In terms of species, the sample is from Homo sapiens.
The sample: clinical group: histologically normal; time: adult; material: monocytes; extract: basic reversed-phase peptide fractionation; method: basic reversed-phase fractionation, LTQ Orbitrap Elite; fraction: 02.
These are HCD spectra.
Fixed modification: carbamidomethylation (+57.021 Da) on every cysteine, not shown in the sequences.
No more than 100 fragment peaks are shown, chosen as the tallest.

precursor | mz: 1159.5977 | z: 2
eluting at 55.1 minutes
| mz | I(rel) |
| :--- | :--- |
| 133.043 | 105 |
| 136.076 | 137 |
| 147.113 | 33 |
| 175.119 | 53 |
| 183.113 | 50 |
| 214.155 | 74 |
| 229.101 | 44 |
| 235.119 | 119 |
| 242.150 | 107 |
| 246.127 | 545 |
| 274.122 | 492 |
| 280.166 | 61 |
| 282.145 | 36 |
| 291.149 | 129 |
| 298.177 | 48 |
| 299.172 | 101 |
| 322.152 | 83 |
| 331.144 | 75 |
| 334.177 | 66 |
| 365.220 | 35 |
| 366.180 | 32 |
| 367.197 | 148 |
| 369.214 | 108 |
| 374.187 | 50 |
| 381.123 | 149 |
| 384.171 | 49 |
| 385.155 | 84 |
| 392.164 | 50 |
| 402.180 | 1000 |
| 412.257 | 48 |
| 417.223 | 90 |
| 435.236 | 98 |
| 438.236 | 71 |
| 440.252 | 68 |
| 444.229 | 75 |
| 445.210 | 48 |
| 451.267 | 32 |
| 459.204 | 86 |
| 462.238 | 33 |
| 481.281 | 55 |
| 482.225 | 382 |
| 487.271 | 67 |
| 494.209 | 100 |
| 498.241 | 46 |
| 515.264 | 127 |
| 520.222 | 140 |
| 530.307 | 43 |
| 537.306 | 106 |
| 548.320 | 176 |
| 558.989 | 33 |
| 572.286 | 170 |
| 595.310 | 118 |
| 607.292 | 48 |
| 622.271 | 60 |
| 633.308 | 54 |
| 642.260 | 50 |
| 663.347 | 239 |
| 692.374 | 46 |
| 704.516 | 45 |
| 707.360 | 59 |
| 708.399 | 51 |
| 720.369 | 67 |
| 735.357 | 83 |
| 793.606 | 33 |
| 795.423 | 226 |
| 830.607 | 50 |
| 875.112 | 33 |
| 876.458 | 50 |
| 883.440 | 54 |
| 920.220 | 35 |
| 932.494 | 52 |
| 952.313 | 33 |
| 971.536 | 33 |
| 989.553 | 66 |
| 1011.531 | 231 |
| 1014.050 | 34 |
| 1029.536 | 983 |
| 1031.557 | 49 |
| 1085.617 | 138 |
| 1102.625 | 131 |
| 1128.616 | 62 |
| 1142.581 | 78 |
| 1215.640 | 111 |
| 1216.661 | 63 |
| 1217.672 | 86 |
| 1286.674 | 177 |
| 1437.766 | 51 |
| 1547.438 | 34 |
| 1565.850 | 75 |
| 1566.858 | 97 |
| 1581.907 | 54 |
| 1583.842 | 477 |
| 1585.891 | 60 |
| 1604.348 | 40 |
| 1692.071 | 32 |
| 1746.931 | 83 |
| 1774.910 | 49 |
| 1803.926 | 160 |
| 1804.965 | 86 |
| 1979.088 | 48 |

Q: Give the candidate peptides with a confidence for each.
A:
1. CLQIGYPTVASVPHSIIN[Deamidated]GYK: secure

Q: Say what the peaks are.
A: 147.11 [y(1)] | 367.20 [y(3)] | 482.23 [y(4)] | 595.31 [y(5)] | 708.40 [y(6)] | 795.42 [y(7)] | 1029.54 [y(9)] | 1215.64 [y(11)] | 1286.67 [y(12)] | 1583.84 [y(15)] | 1803.93 [y(17)] | 274.12 [b(2)] | 402.18 [b(3)] | 515.26 [b(4)] | 572.29 [b(5)] | 735.36 [b(6)] | 1011.53 [y(9)-H2O] | 384.17 [b(3)-H2O] | 385.16 [b(3)-NH3] | 498.24 [b(4)-NH3] | 133.04 [a(1)] | 246.13 [a(2)] | 374.19 [a(3)] | 487.27 [a(4)] | 707.36 [a(6)] | 214.16 [internal LQ-CO] | 235.12 [internal PH] | 242.15 [internal LQ] | 280.17 [internal PTV-H2O] | 298.18 [internal PTV] | 299.17 [internal QIG] | 322.15 [internal PHS] | 334.18 [internal IGY] | 369.21 [internal PTVA] | 412.26 [internal LQIG] | 435.24 [internal PHSI] | 451.27 [internal HSII] | 462.24 [internal QIGY] | 548.32 [internal PHSII] | 663.35 [internal PHSIIN[Deamidated]] | 136.08 [Y immonium]

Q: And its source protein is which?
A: Large ribosomal subunit protein uL10 (RPLP0, P05388), residues 226 to 246.

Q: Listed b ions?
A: b2, b3, b4, b5 and b6.